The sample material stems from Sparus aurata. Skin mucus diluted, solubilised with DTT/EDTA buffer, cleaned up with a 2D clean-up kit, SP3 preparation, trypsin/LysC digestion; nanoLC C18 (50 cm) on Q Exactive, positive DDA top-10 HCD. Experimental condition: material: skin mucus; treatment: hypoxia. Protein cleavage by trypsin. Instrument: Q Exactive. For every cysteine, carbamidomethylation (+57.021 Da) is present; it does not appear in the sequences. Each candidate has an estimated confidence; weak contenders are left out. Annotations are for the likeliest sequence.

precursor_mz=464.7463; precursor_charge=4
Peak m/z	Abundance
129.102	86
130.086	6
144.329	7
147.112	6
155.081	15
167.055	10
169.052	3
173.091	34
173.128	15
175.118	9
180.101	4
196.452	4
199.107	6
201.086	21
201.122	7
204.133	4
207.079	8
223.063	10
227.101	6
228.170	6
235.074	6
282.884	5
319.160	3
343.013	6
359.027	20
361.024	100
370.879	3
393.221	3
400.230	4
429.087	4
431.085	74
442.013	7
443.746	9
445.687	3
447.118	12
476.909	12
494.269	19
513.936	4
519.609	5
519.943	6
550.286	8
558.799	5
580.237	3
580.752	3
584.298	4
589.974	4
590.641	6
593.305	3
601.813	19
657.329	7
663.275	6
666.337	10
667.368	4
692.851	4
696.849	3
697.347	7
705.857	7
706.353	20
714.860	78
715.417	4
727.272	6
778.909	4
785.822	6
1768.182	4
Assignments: 175.118 = y1 +R, 400.230 = y3 +PQ, 393.221 = y6++ +TQR, 443.746 = y7++ +T, 494.269 = y8++ +T, 601.813 = y10++ +SQ, 666.337 = y11++ +E, 714.860 = y12++ +P, 476.909 = y12+++, 778.909 = y13++ +K, 519.609 = y13+++, 201.086 = b2 +AE, 667.368 = y5-NH3, 593.305 = y10-NH3++, 657.329 = y11-H2O++, 705.857 = y12-H2O++, 706.353 = y12-NH3++, 319.160 = b6-NH3++, 173.091 = a2, 519.943 = y13+++ 13C
First choice: AEVKPESQTTTQRPQR
Confidence: 0.99
Modifications: none; Precursor error: +0.7 ppm; Intensity explained: 35%; Cleavages seen: 10 of 15; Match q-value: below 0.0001; Source protein: GTPase activating protein (SH3 domain) binding protein 1 (G3BP1, A0A671US19); Species: Sparus aurata; Precursor neutral mass: 1854.956 Da